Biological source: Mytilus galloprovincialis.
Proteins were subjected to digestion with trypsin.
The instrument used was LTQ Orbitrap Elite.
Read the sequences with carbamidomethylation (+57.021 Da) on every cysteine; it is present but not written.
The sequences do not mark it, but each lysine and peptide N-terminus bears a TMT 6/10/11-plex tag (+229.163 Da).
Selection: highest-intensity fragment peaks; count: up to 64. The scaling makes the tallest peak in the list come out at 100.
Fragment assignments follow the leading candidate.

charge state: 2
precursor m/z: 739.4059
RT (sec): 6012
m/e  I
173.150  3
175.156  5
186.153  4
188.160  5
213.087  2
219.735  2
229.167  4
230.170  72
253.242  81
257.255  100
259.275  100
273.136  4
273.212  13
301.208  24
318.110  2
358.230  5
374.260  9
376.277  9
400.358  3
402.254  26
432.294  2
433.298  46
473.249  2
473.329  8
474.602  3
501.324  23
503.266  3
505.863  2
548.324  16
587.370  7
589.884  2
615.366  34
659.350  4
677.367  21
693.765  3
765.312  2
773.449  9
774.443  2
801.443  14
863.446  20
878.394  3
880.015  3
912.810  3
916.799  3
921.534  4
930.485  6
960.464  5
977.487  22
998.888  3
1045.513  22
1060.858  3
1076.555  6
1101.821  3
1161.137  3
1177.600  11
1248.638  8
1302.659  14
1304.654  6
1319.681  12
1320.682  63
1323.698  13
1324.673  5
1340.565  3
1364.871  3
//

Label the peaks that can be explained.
[(230.170, "whole tag"), (273.212, "a1"), (301.208, "b1"), (374.260, "a2"), (376.277, "y1"), (402.254, "b2"), (433.298, "y2"), (473.329, "a3"), (501.324, "b3"), (548.324, "y3"), (587.370, "a4"), (615.366, "b4"), (659.350, "y4-H2O"), (677.367, "y4"), (773.449, "a5"), (801.443, "b5"), (863.446, "y5"), (930.485, "b6"), (960.464, "y6-NH3"), (977.487, "y6"), (1045.513, "b7"), (1076.555, "y7"), (1177.600, "y8")]

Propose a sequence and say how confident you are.
ATVNWEDGK (0.99)

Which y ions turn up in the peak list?
y1, y2, y3, y4, y5, y6, y7 and y8.

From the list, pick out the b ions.
b1, b2, b3, b4, b5, b6 and b7.